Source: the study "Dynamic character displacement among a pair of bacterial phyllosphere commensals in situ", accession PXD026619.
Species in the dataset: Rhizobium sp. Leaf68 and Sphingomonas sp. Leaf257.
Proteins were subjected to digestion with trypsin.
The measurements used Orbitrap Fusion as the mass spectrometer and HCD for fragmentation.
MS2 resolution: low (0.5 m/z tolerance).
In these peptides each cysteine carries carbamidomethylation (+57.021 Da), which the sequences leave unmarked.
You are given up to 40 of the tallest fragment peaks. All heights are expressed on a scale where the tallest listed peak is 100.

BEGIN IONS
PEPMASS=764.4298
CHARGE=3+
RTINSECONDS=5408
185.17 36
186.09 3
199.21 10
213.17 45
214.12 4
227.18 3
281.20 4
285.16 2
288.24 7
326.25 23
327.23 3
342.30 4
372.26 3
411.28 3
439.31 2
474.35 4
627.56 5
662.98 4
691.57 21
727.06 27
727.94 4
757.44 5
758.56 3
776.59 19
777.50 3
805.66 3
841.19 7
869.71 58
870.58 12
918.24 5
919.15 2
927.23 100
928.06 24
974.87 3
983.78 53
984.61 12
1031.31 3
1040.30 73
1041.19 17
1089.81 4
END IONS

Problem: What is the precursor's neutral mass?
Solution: With 1.00728 as the proton mass, (m/z − 1.00728) × 3 = 2290.268 Da.

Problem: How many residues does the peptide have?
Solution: Number of residues: 22.

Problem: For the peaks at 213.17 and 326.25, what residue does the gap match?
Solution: The gap comes to 113.08. The residue that fits is leucine or isoleucine (L/I), residue mass 113.08.

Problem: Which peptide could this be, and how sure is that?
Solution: IVLIDGEVAGAINRLPGEGEIR
Chance of being right: 0.99
Next best: n/a

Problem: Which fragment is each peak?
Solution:
185.17 → a2
213.17 → b2
288.24 → y2
326.25 → b3
439.31 → b4
474.35 → y4
627.56 → y11++
662.98 → y12++
691.57 → y13++
727.06 → y14++ or y21+++
757.44 → y7
758.56 → y7 M+1
776.59 → y15++
841.19 → y16++
869.71 → y17++
927.23 → y18++
983.78 → y19++
1040.30 → y20++
1089.81 → y21++